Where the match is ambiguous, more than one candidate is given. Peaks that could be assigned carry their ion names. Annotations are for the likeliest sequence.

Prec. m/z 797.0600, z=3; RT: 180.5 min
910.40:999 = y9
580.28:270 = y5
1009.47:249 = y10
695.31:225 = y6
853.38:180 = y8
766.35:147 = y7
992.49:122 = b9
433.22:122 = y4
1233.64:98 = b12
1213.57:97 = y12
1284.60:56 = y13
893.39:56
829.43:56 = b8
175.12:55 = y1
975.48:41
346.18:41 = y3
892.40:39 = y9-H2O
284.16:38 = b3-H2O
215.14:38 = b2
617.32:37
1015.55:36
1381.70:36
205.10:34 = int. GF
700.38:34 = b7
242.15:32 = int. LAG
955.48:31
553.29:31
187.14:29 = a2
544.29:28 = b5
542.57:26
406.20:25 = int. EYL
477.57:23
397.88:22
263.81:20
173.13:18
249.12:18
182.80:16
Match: LTSLEGVEYLAGFVGSADFSGNR
Confidence: 99%
Mods: none; Calculated mass: 2388.1598 Da; Precursor mass error: -0.7 ppm; Intensity explained: 88%; Backbone bonds with an ion: 17 of 22; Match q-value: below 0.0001; From protein: Geranylgeranyl transferase type-2 subunit alpha (CELE_M57.2, Q9TYY0); Location: 467-489; Organism: Caenorhabditis elegans; Measured neutral mass: 2388.158 Da; Residues the ladder does not order: L1-T2, S3-E5, G6-V7, G21-N22

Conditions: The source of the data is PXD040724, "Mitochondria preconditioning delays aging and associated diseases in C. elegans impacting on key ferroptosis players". Derived from Caenorhabditis elegans. The sample: material: whole worms; extract: tryptic digest of worm lysate. Protein cleavage by trypsin. MS instrument: Q Exactive.